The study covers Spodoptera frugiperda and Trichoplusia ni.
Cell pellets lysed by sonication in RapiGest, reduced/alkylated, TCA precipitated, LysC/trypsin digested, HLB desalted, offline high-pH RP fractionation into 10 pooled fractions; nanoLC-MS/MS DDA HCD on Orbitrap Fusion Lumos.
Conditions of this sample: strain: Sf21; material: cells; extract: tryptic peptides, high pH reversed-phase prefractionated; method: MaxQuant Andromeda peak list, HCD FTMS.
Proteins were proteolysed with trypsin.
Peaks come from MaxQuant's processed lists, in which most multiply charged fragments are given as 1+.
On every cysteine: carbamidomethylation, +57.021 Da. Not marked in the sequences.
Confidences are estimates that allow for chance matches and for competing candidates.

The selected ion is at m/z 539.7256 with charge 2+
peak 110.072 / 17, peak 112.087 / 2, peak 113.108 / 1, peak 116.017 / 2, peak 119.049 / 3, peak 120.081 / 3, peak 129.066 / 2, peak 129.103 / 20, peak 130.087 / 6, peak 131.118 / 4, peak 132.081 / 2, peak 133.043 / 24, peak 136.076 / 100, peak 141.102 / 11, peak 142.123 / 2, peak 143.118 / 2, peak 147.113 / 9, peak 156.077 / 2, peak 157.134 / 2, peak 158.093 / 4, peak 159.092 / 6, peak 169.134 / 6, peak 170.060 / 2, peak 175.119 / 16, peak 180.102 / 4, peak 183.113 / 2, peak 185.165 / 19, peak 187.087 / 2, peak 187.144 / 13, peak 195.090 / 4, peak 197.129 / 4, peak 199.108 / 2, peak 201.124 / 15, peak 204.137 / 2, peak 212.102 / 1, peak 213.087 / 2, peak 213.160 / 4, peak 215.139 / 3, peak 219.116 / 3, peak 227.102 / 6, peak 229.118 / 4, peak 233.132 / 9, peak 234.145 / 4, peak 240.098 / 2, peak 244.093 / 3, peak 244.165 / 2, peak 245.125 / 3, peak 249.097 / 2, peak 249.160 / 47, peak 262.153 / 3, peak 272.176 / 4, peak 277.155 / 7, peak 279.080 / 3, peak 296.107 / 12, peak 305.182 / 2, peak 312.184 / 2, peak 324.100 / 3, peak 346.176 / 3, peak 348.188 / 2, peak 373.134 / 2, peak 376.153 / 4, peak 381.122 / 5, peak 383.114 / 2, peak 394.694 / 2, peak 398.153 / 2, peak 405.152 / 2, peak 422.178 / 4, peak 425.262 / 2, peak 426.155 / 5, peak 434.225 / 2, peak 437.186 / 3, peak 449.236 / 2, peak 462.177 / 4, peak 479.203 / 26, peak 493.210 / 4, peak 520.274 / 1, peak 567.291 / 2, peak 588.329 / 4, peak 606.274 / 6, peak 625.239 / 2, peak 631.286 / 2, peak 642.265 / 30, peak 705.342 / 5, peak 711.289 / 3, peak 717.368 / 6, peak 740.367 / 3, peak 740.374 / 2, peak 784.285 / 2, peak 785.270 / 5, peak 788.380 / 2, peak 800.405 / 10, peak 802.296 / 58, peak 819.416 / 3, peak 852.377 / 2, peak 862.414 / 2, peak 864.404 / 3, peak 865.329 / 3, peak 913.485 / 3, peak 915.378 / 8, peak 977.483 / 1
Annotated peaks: 175.119 [y1], 262.153 [y2], 422.178 [y3], 479.203 [y4], 642.265 [y5], 802.296 [y6], 915.378 [y7], 277.155 [b2], 437.186 [b3], 158.093 [y1-NH3], 245.125 [y2-NH3], 405.152 [y3-NH3], 462.177 [y4-NH3], 625.239 [y5-NH3], 784.285 [y6-H2O], 785.270 [y6-NH3], 249.160 [a2], 296.107 [internal CY-CO], 324.100 [internal CY], 381.122 [internal CYG], 112.087 [R-NH3 immonium], 133.043 [C(cam) immonium], 136.076 [Y immonium]
Proposed peptide: YLCYGCSR
P(correct): 99%
PTMs: only the fixed ones
Elemental formula: C45H67N13O14S2
Matched intensity: 54%